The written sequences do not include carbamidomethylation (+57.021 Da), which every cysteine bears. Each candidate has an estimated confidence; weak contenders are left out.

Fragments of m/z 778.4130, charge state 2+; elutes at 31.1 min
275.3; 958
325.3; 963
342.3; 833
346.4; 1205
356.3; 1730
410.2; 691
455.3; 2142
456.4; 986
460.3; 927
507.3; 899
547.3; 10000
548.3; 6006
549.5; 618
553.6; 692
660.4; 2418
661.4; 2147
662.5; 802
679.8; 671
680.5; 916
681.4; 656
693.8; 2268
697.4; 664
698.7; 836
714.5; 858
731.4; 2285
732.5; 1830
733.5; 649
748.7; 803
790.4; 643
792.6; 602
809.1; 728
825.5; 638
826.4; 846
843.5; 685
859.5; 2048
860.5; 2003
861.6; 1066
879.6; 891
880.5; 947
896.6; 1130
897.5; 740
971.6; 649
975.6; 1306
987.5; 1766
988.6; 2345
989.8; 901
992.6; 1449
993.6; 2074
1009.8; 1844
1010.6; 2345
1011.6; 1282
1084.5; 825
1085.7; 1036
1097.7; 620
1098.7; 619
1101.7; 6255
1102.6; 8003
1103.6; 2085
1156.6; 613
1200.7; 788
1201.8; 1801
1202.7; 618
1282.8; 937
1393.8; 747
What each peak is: y2 (275.3); y3 (346.4); b4 (356.3); b5 (455.3); y4 (460.3); y5 (547.3); y6 (660.4); b7-NH3 (680.5); b7 (697.4); y7 (731.4); b8 (825.5); y8 (859.5); b9 (896.6); b9 13C (897.5); y9 (987.5); b10-NH3 (992.6); y10 (1101.7); y11 (1200.7)
Peptide matches:
1. GINAVNQQAISNAQK	99%
Mods: none
Elemental formula: C64H110N22O23
Calculated mass: 1554.8114 Da
Intensity explained: 38%

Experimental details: Origin (species): Sus scrofa domesticus. Sample details: strain: Pietrain; material: epididymal spermatozoa; health: mature fertile; fraction: gel band 16; extract: SDS extraction, SDS-PAGE in-gel tryptic digest. Enzyme: trypsin. Recorded with CID fragmentation (instrument: LTQ Orbitrap Velos). MS2 resolution: low (0.5 m/z tolerance).